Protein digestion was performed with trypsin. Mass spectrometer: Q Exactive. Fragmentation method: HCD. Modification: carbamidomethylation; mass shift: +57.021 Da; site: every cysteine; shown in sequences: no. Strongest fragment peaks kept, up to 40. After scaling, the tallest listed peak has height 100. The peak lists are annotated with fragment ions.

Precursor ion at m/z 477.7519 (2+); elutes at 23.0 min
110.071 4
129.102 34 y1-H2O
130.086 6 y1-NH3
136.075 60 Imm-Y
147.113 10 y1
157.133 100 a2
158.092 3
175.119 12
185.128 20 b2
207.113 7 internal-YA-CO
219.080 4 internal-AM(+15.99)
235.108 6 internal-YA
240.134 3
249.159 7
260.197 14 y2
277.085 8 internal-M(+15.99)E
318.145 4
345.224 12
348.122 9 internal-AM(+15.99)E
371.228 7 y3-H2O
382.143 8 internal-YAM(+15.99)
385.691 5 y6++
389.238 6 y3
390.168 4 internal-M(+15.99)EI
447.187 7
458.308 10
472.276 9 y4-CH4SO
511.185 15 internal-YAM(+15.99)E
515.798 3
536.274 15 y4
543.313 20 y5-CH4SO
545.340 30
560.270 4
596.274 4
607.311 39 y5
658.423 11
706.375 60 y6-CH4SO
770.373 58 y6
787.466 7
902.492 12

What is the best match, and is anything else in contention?
ALYAM(+15.99)EIK
Confidence in the match: 99%

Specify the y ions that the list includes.
y1, y2, y3, y4, y5 and y6.

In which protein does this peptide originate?
Palmdelphin (PALMD, Q9NP74), residues 172 to 179.

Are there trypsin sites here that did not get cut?
None present.

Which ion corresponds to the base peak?
The ion a2 accounts for m/z 157.133: the first 2 residues (AL), charge 1+, minus CO.